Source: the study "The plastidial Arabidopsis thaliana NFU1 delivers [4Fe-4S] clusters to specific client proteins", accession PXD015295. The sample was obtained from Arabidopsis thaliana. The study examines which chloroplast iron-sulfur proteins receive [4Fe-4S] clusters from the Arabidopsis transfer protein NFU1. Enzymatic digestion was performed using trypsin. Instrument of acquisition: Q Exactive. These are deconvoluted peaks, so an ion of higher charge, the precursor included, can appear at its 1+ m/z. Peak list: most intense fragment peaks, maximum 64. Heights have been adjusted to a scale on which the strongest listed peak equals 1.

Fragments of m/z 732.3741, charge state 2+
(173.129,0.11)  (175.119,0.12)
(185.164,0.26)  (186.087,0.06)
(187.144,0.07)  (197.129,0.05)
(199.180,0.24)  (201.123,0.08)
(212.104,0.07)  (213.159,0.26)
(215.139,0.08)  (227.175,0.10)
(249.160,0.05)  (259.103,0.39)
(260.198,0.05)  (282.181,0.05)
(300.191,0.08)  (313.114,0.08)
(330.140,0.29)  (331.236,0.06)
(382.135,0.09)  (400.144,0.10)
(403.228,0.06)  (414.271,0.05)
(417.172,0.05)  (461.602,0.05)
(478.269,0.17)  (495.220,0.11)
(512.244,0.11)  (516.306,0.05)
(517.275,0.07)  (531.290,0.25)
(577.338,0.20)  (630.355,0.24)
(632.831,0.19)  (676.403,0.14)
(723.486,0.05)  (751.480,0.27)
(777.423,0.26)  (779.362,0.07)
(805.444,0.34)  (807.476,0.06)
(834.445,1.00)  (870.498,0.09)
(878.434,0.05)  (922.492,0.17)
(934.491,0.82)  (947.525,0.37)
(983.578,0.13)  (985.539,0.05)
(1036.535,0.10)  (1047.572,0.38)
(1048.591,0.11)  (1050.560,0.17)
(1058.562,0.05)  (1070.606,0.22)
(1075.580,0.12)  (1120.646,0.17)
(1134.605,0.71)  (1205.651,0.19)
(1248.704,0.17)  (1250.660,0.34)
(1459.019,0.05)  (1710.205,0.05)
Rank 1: SGNASLEEVVM[Oxidation]ALK, 0.99
Elemental formula: C61H106N16O23S
Calculated mass: 1462.7337 Da
Intensity explained: 42%
Bonds covered: 10 of 13
Residues the ladder does not order: S1-N3, L13-K14
Matched peaks:
(173.129,0.11)[?]  (175.119,0.12)[?]
(185.164,0.26)[?]  (186.087,0.06)[?]
(187.144,0.07)[?]  (197.129,0.05)[?]
(199.180,0.24)[?]  (201.123,0.08)[?]
(212.104,0.07)[?]  (213.159,0.26)[?]
(215.139,0.08)[?]  (227.175,0.10)[?]
(249.160,0.05)[?]  (259.103,0.39)[b3]
(260.198,0.05)[y2]  (282.181,0.05)[?]
(300.191,0.08)[?]  (313.114,0.08)[b4-NH3]
(330.140,0.29)[b4]  (331.236,0.06)[y3]
(382.135,0.09)[?]  (400.144,0.10)[b5-NH3]
(403.228,0.06)[y7++]  (414.271,0.05)[y4-CH4SO]
(417.172,0.05)[b5]  (461.602,0.05)[?]
(478.269,0.17)[y4]  (495.220,0.11)[?]
(512.244,0.11)[b6-H2O]  (516.306,0.05)[?]
(517.275,0.07)[?]  (531.290,0.25)[?]
(577.338,0.20)[y5]  (630.355,0.24)[?]
(632.831,0.19)[?]  (676.403,0.14)[y6]
(723.486,0.05)[?]  (751.480,0.27)[?]
(777.423,0.26)[?]  (779.362,0.07)[?]
(805.444,0.34)[y7]  (807.476,0.06)[?]
(834.445,1.00)[?]  (870.498,0.09)[y8-CH4SO]
(878.434,0.05)[?]  (922.492,0.17)[?]
(934.491,0.82)[y8]  (947.525,0.37)[?]
(983.578,0.13)[y9-CH4SO]  (985.539,0.05)[?]
(1036.535,0.10)[?]  (1047.572,0.38)[y9]
(1048.591,0.11)[?]  (1050.560,0.17)[?]
(1058.562,0.05)[?]  (1070.606,0.22)[y10-CH4SO]
(1075.580,0.12)[?]  (1120.646,0.17)[?]
(1134.605,0.71)[y10]  (1205.651,0.19)[y11]
(1248.704,0.17)[?]  (1250.660,0.34)[?]
(1459.019,0.05)[?]  (1710.205,0.05)[?]